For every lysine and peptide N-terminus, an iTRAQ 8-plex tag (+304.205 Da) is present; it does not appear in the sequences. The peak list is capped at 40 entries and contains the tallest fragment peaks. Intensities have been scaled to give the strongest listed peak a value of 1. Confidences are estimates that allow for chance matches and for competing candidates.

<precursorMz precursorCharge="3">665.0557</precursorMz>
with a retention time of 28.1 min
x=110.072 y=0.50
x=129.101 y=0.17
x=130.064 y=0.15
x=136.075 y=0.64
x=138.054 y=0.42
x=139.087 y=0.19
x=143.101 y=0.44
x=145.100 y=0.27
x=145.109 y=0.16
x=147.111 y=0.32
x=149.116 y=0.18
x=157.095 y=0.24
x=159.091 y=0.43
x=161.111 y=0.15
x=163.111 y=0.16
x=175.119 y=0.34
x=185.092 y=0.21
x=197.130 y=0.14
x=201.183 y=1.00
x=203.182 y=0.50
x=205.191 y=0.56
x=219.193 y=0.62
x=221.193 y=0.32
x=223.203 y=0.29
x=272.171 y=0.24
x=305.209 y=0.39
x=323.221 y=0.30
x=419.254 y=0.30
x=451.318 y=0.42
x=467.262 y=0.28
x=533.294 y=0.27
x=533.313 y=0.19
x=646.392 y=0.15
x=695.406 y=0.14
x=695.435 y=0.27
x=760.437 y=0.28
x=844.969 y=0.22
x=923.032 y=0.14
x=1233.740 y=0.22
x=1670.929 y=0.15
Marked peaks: 451.318 y1, 695.435 y3, 1233.740 y7, 419.254 b1, 533.294 b2, 646.392 b3, 760.437 b4, 159.091 Imm-W
Best candidate: NNLNPVWRPFK
Reliability: 0.99
Elemental formula: C79[13C]14H145N25[15N]2O21
Calculated monoisotopic mass: 1992.1519 Da
Intensity explained: 19%
Cleavages seen: 6 of 10

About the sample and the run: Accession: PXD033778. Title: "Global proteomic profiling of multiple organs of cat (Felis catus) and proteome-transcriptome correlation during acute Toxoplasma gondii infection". The sample is from Felis catus. Digested with trypsin. The instrument was TripleTOF 5600.